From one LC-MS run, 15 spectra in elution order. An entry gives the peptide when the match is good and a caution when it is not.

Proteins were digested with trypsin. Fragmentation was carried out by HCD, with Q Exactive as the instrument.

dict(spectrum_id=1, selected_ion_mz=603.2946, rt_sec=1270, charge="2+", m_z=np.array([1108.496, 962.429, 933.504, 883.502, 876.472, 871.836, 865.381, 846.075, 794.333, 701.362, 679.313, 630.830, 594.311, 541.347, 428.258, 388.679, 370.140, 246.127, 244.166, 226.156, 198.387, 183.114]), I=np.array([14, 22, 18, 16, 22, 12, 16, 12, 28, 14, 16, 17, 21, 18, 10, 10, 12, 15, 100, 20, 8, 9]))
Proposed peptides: not identified
Precursor neutral mass: 1204.575 Da

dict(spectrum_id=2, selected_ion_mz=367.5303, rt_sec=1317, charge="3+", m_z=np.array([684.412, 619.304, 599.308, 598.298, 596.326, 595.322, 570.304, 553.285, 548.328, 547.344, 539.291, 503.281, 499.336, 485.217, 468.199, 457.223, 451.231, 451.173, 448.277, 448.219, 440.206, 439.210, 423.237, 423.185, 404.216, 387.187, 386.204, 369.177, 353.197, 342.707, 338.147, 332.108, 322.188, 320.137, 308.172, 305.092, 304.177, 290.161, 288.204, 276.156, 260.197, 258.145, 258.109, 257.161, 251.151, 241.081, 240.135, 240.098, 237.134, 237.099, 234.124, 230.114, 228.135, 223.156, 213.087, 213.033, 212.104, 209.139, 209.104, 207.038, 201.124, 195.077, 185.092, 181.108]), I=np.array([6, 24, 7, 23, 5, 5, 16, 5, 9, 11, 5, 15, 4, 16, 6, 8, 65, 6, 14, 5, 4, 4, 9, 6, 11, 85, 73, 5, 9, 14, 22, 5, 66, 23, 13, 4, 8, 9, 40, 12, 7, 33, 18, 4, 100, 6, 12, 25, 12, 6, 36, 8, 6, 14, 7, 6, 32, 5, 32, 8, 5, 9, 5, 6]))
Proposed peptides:
  IHAEFVQQ(deam)K, 0.90
  IHAEFVQ(deam)QK, 0.05
Calculated mass: 1099.5662 Da
Organism: Homo sapiens
Precursor neutral mass: 1099.569 Da
Residues whose order the peaks leave open: I1-H2, Q8-K9
Assignments, assuming the first:
* 223.156 = a2
* 251.151 = b2
* 258.145 = y2-H2O
* 276.156 = y2
* 304.177 = b3-H2O
* 320.137 = HAE-H2O internal
* 322.188 = b3
* 338.147 = HAE internal
* 386.204 = y3-H2O
* 387.187 = y3-NH3
* 404.216 = y3
* 423.237 = a4
* 451.231 = b4
* 485.217 = HAEF internal
* 503.281 = y4
* 570.304 = a5
* 598.298 = b5

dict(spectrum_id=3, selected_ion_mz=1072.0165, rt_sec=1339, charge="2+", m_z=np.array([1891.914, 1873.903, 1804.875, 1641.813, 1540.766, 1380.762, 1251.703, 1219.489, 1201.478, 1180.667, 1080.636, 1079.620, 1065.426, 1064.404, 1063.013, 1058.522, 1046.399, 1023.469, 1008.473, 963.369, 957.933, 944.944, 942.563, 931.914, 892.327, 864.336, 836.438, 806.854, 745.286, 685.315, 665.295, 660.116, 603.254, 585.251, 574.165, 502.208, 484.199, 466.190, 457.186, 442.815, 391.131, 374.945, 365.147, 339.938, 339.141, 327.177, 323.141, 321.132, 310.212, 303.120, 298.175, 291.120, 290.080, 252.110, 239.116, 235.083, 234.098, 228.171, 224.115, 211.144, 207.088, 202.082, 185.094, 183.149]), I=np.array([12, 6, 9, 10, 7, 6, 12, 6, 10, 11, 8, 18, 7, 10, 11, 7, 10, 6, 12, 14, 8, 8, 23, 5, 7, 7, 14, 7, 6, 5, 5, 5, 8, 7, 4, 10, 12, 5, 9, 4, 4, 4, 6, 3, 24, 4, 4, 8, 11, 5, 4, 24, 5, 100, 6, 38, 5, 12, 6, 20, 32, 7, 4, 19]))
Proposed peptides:
  HNSYTC(cam)EATHKTST(-h2o)SPIVK, 0.25
  HNSYTC(cam)EATHKT(-h2o)STSPIVK, 0.25
  HNSYTC(cam)EATHKTSTS(-h2o)PIVK, 0.15
  HNSYTC(cam)EATHKTS(-h2o)TSPIVK, 0.15
Precursor neutral mass: 2142.018 Da
Assignments, assuming the first:
* 183.149 = PI-CO internal
* 185.094 = SP internal
* 202.082 = NS internal
* 211.144 = PI internal
* 224.115 = a2
* 228.171 = y2-H2O
* 234.098 = b2-H2O
* 235.083 = b2-NH3
* 239.116 = TH internal
* 252.110 = b2
* 290.080 = C(cam)E internal
* 298.175 = SPI internal
* 310.212 = PIV internal
* 321.132 = b3-H2O
* 339.141 = b3
* 365.147 = NSY internal
* 391.131 = TC(cam)E internal
* 484.199 = b4-H2O
* 502.208 = b4
* 585.251 = b5-H2O
* 603.254 = b5
* 665.295 = b11++
* 745.286 = b6-H2O
* 864.336 = a7
* 892.327 = b7
* 942.563 = y9
* 963.369 = b8
* 1046.399 = b9-H2O
* 1063.013 = p-H2O++
* 1064.404 = b9
* 1079.620 = y10
* 1180.667 = y11
* 1201.478 = b10
* 1251.703 = y12
* 1380.762 = y13
* 1540.766 = y14
* 1641.813 = y15
* 1804.875 = y16
* 1873.903 = y17-H2O
* 1891.914 = y17

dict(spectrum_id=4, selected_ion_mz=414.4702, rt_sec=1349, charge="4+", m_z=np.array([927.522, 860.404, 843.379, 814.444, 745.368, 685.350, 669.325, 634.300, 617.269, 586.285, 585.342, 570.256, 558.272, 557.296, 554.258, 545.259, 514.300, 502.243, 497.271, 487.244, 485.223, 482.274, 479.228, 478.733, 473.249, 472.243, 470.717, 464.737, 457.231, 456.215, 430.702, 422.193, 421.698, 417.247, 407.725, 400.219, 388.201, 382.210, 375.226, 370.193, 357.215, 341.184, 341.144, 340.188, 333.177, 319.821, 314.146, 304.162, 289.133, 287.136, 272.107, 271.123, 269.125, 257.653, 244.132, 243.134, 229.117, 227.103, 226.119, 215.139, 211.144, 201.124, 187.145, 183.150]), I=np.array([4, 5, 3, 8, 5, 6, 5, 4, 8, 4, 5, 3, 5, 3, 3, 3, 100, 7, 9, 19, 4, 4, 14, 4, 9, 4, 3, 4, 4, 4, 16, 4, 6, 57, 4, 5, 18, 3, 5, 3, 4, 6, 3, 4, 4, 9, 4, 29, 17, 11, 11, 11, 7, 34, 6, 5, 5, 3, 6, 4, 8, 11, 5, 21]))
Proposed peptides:
  C(cam)KVNN(deam)KDLPAPIER, 0.95
  C(cam)KVN(deam)NKDLPAPIER, 0.05
Calculated mass: 1653.8508 Da
Precursor neutral mass: 1653.852 Da
Residues whose order the peaks leave open: C1-K2, E13-R14
Assignments, assuming the first:
* 183.150 = LP-CO internal
* 201.124 = DL-CO internal
* 211.144 = LP internal
* 215.139 = IE-CO internal
* 229.117 = DL internal
* 243.134 = IE internal
* 257.653 = y4++
* 271.123 = b2-H2O
* 272.107 = b2-NH3
* 287.136 = y2-NH3
* 289.133 = b2
* 304.162 = y2
* 340.188 = PIE internal
* 357.215 = KDL internal
* 370.193 = b3-H2O
* 388.201 = b3
* 400.219 = y3-NH3
* 417.247 = y3
* 421.698 = b7-H2O++
* 430.702 = b7++
* 472.243 = N(deam)KDL internal
* 478.733 = b8-NH3++
* 485.223 = b4-NH3
* 487.244 = b8++
* 497.271 = y4-NH3
* 502.243 = b4
* 514.300 = y4
* 585.342 = y5
* 617.269 = b5
* 745.368 = b6

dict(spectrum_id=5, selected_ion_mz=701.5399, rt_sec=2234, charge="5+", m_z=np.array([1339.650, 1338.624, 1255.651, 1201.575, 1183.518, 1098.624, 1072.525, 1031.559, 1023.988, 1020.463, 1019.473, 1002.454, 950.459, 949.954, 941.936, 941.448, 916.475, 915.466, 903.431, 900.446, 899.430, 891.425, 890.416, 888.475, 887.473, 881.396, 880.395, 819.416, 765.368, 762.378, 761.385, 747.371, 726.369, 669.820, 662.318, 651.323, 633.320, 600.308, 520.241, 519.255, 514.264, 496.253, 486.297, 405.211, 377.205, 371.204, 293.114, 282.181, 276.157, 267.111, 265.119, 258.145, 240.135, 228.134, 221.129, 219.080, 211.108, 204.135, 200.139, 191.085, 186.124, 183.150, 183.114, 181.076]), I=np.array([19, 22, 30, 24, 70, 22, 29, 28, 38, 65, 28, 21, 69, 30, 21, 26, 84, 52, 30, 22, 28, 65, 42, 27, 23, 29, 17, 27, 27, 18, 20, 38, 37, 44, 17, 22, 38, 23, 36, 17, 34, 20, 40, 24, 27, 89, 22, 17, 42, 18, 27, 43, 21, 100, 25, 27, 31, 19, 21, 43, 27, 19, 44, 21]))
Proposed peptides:
  LTVDTDSWLQGEIFTC(cam)SVVHEALHNHHTQ(deam)K, 0.50
Precursor neutral mass: 3502.663 Da
Assignments:
* 258.145 = y2-H2O
* 276.157 = y2
* 377.205 = y3
* 496.253 = y4-H2O
* 514.264 = y4
* 651.323 = y5
* 726.369 = y12++
* 765.368 = y6
* 819.416 = y14++
* 890.416 = y15-H2O++
* 899.430 = y15++
* 941.448 = y16-NH3++
* 949.954 = y16++

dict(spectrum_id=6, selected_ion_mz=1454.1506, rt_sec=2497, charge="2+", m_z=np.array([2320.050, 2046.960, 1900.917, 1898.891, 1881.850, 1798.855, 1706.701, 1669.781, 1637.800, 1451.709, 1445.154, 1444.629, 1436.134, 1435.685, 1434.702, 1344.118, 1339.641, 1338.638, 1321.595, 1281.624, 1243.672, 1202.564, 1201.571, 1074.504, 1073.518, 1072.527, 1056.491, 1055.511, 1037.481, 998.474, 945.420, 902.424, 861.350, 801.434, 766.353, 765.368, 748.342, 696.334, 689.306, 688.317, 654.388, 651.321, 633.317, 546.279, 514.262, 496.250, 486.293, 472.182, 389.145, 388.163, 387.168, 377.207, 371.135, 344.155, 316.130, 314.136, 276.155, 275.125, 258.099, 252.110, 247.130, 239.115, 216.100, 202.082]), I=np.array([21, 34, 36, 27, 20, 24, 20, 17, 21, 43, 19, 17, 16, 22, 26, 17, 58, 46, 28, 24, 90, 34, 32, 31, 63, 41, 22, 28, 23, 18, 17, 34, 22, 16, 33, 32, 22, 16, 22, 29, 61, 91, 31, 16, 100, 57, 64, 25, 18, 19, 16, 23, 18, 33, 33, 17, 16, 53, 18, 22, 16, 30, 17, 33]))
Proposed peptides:
  SNWEAGN(deam)TFTC(cam)SVLHEGLHNHHTEK as its M+1 isotope, 0.35
  SN(deam)WEAGNTFTC(cam)SVLHEGLHNHHTEK as its M+1 isotope, 0.30
Precursor neutral mass: 2906.287 Da (M+1 peak)
Assignments, assuming the first:
* 202.082 = b2
* 239.115 = HT internal
* 247.130 = HH-CO internal
* 252.110 = HN internal
* 275.125 = HH internal
* 276.155 = y2
* 316.130 = WE internal
* 371.135 = b3-NH3
* 377.207 = y3
* 387.168 = WEA internal
* 388.163 = b3
* 496.250 = y4-H2O
* 514.262 = y4
* 633.317 = y5-H2O
* 651.321 = y5
* 748.342 = y6-NH3
* 765.368 = y6
* 861.350 = b8
* 902.424 = y7
* 998.474 = y8-NH3
* 1055.511 = y9-NH3
* 1072.527 = y9
* 1201.571 = y10
* 1202.564 = y10 M+1
* 1321.595 = y11-NH3
* 1338.638 = y11
* 1339.641 = y11 M+1
* 1344.118 = y23-H2O++
* 1434.702 = y12-NH3
* 1444.629 = p-H2O++
* 1445.154 = p-NH3++
* 1451.709 = y12
* 1637.800 = y14
* 1881.850 = y16-NH3
* 1898.891 = y16

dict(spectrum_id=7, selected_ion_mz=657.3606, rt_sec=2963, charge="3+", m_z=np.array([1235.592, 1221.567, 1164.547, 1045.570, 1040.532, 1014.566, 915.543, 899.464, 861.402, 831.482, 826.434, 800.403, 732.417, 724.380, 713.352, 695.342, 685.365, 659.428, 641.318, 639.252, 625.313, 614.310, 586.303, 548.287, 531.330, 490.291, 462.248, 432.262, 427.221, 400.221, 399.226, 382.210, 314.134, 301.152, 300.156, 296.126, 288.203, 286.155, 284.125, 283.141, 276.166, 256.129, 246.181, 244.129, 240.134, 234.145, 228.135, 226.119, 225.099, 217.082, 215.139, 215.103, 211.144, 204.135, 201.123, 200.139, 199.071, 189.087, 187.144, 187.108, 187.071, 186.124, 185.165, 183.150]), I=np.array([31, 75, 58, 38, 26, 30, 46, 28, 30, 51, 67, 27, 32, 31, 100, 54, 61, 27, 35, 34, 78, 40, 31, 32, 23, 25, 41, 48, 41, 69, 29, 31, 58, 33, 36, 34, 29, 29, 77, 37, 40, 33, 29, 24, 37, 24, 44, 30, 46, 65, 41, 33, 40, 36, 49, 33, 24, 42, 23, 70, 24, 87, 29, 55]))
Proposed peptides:
  VDK(cam)PSEIVDVGDKVWVK, 0.50
  (cam)-VDKPSEIVDVGDKVWVK, 0.20
Precursor neutral mass: 1969.060 Da
Assignments, assuming the first:
* 187.108 = a2
* 215.103 = b2
* 240.134 = b4-H2O++
* 246.181 = y2
* 296.126 = PSE-H2O internal
* 301.152 = GDK internal
* 314.134 = PSE internal
* 382.210 = b3-H2O
* 400.221 = b3
* 427.221 = PSEI internal
* 432.262 = y3
* 531.330 = y4
* 641.318 = PSEIVD internal
* 659.428 = y5
* 695.342 = b6-H2O
* 713.352 = b6
* 826.434 = b7
* 831.482 = y7
* 1040.532 = b9
* 1045.570 = y9

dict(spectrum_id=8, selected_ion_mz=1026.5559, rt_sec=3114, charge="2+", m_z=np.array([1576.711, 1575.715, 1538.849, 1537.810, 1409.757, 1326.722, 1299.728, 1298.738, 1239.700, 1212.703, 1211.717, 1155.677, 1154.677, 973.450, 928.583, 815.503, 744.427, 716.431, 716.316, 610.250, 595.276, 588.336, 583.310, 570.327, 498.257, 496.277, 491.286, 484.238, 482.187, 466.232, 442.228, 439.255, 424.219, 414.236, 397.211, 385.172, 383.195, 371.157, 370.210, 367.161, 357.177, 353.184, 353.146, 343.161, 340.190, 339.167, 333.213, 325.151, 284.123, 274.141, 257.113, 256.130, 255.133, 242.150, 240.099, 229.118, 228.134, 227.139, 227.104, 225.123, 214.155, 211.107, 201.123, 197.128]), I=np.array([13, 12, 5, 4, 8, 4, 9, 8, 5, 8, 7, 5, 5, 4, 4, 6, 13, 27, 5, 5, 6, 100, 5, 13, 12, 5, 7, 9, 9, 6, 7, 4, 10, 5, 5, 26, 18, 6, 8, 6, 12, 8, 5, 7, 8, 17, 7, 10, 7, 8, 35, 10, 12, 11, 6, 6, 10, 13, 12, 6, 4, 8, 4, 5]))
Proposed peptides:
  Q(deam)VQLQQSGPQ(deam)LVRPGTSVK, 0.55
  Q(deam)VQLQQSGPQLVR(cit)PGTSVK, 0.15
Precursor neutral mass: 2051.097 Da
Assignments, assuming the first:
* 201.123 = a2
* 211.107 = b2-H2O
* 229.118 = b2
* 256.130 = PGT internal
* 284.123 = GPQ(deam) internal
* 333.213 = y3
* 339.167 = b3-H2O
* 343.161 = PGTS internal
* 357.177 = b3
* 370.210 = QLQ internal
* 371.157 = SGPQ(deam) internal
* 397.211 = GPQ(deam)L internal
* 439.255 = PQ(deam)LV internal
* 442.228 = PGTSV internal
* 491.286 = y5
* 570.327 = y6-H2O
* 588.336 = y6
* 744.427 = y7
* 1239.700 = y12
* 1326.722 = y13

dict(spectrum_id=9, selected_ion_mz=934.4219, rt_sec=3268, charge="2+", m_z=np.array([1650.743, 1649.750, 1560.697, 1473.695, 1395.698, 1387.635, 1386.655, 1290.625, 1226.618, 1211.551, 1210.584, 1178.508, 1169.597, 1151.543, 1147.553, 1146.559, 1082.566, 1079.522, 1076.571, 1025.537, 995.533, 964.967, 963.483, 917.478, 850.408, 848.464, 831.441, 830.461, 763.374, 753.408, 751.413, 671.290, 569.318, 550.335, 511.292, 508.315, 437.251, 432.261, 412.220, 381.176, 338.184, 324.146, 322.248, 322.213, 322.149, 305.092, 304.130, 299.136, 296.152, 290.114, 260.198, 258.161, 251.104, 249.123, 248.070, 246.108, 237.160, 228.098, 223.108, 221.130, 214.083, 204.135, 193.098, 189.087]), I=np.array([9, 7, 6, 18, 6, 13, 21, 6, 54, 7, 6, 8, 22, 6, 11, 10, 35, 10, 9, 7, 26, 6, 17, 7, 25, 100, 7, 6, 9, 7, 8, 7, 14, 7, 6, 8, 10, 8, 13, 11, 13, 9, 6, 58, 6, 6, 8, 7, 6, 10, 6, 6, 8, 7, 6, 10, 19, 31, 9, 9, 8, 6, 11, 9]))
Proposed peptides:
  TSGYTFTEYTM(ox)HWVK as its M+1 isotope, 0.50
Precursor neutral mass: 1866.829 Da (M+1 peak)
Assignments:
* 189.087 = b2
* 228.098 = b3-H2O
* 246.108 = b3
* 432.261 = y3
* 569.318 = y4
* 753.408 = y6-CH4SO
* 1146.559 = y9-CH4SO
* 1147.553 = y9-CH4SO M+1

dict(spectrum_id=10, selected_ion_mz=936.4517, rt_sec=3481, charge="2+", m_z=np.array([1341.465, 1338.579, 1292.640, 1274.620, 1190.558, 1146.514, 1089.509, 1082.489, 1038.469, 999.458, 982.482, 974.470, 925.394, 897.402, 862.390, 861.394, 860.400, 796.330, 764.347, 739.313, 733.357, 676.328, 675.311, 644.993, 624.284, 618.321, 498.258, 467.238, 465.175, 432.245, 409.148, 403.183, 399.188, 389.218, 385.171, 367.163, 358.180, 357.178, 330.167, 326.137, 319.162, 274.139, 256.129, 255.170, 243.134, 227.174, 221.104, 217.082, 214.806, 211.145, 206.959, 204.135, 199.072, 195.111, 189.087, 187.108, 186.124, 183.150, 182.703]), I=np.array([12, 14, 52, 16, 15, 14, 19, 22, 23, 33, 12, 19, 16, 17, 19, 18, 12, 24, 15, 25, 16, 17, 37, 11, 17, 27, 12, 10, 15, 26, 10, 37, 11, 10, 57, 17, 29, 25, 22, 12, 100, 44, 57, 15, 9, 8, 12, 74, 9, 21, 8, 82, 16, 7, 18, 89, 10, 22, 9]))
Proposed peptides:
  SVSELPIM(ox)HQ(deam)DWLN(deam)GK, 0.98
Calculated mass: 1870.8771 Da
Precursor neutral mass: 1870.889 Da
Residues whose order the peaks leave open: S1-V2, L5-M8, G15-K16
Assignments:
* 183.150 = LP-CO internal
* 186.124 = y2-H2O
* 187.108 = b2
* 189.087 = SE-CO internal
* 199.072 = SE-H2O internal
* 204.135 = y2
* 211.145 = LP internal
* 217.082 = SE internal
* 243.134 = EL internal
* 256.129 = b3-H2O
* 274.139 = b3
* 319.162 = y3
* 330.167 = SEL internal
* 358.180 = PIM(ox) internal
* 385.171 = b4-H2O
* 403.183 = b4
* 432.245 = y4
* 498.258 = b5-H2O
* 618.321 = y5
* 624.284 = PIM(ox)HQ(deam) internal
* 733.357 = y6
* 739.313 = PIM(ox)HQ(deam)D internal
* 862.390 = y7
* 999.458 = y8
* 1082.489 = y9-CH4SO

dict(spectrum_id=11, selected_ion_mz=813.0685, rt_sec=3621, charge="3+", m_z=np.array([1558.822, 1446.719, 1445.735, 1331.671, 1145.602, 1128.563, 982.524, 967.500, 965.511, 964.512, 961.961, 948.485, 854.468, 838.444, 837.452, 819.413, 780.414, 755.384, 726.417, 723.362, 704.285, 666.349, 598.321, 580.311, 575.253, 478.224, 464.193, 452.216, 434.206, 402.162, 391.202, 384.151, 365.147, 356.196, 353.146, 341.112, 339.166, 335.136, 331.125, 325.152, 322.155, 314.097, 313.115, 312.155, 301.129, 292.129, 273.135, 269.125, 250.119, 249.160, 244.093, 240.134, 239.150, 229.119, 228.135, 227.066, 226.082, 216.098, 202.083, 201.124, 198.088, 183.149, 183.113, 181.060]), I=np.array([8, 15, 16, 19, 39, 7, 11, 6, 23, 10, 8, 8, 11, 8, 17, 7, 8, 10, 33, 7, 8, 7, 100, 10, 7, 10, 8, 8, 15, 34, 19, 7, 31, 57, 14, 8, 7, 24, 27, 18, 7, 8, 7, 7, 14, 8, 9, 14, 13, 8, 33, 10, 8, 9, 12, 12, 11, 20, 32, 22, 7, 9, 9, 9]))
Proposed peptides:
  ASQDISNYLNWYQQKPD(-h2o)GTVK, 0.55
  ASQDISNYLNWYQQKPDGT(-h2o)VK, 0.30
Precursor neutral mass: 2436.184 Da
Assignments, assuming the first:
* 269.125 = b3-H2O
* 313.115 = SQD-H2O internal
* 331.125 = SQD internal
* 353.146 = PD(-h2o)GT internal
* 365.147 = SNY internal
* 384.151 = b4-H2O
* 402.162 = b4
* 452.216 = PD(-h2o)GTV internal
* 464.193 = NWY internal
* 580.311 = y6-H2O
* 598.321 = y6
* 666.349 = y11++
* 723.362 = y12++
* 726.417 = y7
* 837.452 = y8-NH3
* 854.468 = y8
* 961.961 = y16++
* 964.512 = y9-H2O
* 965.511 = y9-NH3
* 982.524 = y9
* 1128.563 = y10-NH3
* 1145.602 = y10
* 1331.671 = y11
* 1445.735 = y12
* 1558.822 = y13

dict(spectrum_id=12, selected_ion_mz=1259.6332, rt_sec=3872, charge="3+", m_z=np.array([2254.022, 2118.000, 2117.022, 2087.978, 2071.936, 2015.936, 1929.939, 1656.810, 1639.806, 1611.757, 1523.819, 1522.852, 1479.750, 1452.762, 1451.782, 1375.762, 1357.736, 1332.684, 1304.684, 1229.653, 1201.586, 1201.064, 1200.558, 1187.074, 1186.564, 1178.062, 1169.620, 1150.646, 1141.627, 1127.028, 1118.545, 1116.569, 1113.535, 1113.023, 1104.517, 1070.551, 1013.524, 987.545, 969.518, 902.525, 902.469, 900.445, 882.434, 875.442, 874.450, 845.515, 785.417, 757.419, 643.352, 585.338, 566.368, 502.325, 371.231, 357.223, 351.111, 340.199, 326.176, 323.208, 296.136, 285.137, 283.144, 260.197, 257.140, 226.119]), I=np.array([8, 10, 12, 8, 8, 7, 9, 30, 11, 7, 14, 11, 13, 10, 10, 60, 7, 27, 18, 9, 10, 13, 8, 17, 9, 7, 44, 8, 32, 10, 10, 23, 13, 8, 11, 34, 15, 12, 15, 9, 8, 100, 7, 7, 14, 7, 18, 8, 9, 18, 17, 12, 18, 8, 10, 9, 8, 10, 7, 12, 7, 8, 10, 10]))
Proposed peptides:
  ISRVEAEDVGIYYC(cam)FQ(deam)GIHVPYTFGGGTRLEIK as its M+1 isotope, 0.60
  ISRVEAEDVGIYYC(cam)FQGIHVPYTFGGGTRLEIK as its M+2 isotope, 0.30
Precursor neutral mass: 3775.878 Da (M+1 peak)
Assignments, assuming the first:
* 260.197 = y2
* 340.199 = b3-NH3
* 357.223 = b3
* 371.231 = y3-H2O
* 502.325 = y4
* 585.338 = b5
* 757.419 = a7
* 785.417 = b7
* 882.434 = b8-H2O
* 900.445 = b8
* 1141.627 = a11
* 1169.620 = b11
* 1304.684 = a12
* 1332.684 = b12

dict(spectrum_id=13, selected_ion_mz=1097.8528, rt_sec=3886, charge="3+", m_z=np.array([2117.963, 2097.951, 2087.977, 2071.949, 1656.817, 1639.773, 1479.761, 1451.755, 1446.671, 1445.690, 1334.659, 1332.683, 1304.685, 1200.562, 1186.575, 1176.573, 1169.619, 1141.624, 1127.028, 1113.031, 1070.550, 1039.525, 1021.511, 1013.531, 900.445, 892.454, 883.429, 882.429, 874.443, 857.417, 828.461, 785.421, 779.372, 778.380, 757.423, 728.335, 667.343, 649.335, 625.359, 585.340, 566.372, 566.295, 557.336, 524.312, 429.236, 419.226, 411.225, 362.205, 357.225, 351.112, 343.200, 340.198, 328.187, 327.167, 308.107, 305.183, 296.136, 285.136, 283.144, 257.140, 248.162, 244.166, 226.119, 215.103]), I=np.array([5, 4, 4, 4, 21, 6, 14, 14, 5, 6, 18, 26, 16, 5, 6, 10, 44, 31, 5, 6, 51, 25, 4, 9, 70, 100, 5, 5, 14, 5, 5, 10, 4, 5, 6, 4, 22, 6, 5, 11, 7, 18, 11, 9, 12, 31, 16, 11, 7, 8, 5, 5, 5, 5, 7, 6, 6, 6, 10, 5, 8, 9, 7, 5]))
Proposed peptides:
  ISRMEAEDLGIYFC(cam)SQTTHVPWTFGGGTK as its M+3 isotope, 0.50
  ISRMEAEDLGIYFC(cam)SQ(deam)TTHVPWTFGGGTK as its M+2 isotope, 0.40
Precursor neutral mass: 3290.537 Da (M+3 peak)
Assignments, assuming the first:
* 248.162 = y2
* 305.183 = y3
* 340.198 = b3-NH3
* 357.225 = b3
* 362.205 = y4
* 419.226 = y5
* 566.295 = y6
* 649.335 = y7-H2O
* 667.343 = y7

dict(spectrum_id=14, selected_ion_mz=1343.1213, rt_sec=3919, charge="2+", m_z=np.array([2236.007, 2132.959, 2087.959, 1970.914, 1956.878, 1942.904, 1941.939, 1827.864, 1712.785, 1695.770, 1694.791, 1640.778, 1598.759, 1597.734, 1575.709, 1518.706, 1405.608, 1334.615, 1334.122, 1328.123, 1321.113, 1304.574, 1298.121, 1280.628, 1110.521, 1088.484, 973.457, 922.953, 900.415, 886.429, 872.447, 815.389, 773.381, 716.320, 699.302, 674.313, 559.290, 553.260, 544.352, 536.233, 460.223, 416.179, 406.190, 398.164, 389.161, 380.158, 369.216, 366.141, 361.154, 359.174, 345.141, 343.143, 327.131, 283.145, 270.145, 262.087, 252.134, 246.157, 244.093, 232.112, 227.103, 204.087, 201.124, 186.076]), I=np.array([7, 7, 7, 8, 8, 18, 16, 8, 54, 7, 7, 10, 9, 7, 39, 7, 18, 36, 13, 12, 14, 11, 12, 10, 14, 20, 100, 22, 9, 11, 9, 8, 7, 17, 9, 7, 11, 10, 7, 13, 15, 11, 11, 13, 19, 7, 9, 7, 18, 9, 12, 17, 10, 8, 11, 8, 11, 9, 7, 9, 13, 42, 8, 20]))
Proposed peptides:
  SSST(-h2o)VYM(ox)ELSRLTSGDSAVYFC(cam)AR, 0.15
  S(-h2o)SSTVYM(ox)ELSRLTSGDSAVYFC(cam)AR, 0.05
  SS(-h2o)STVYM(ox)ELSRLTSGDSAVYFC(cam)AR, 0.05
  SSS(-h2o)TVYM(ox)ELSRLTSGDSAVYFC(cam)AR, 0.05
Precursor neutral mass: 2684.228 Da
Assignments, assuming the first:
* 201.124 = LS internal
* 244.093 = b3-H2O
* 246.157 = y2
* 252.134 = ST(-h2o)V-H2O internal
* 270.145 = ST(-h2o)V internal
* 327.131 = b4-H2O
* 345.141 = b4
* 389.161 = y3-NH3
* 406.190 = y3
* 536.233 = y4-NH3
* 553.260 = y4
* 716.320 = y5
* 815.389 = y6
* 886.429 = y7
* 900.415 = b17++
* 973.457 = y8
* 1088.484 = y9
* 1334.122 = p-H2O++
* 1334.615 = p-NH3++
* 1695.770 = b16-NH3
* 1712.785 = b16

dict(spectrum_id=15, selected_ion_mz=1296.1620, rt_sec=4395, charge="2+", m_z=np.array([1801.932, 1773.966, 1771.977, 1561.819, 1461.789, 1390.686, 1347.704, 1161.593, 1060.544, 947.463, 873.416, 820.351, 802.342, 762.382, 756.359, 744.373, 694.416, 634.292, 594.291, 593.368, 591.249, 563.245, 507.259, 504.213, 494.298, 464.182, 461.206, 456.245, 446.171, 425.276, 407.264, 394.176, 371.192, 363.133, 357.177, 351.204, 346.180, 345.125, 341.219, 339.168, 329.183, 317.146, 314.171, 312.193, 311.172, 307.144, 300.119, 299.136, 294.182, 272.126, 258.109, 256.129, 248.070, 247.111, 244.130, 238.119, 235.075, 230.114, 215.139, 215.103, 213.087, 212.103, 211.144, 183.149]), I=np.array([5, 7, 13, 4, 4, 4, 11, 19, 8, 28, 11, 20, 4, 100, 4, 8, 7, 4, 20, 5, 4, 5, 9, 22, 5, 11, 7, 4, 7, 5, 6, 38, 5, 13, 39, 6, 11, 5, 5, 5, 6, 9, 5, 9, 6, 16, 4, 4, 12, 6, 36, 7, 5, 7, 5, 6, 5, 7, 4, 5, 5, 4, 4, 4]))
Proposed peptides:
  (carb)-QGFQNTTIEQIASQAGVSPPTVFK, 0.20
  ASPPGPSPAVTTGPRTLSGVSWPSER, 0.05
Precursor neutral mass: 2590.309 Da
Assignments, assuming the first:
* 294.182 = y2
* 494.298 = y4
* 504.213 = b4
* 802.342 = b7-H2O
* 820.351 = b7
* 1771.977 = y17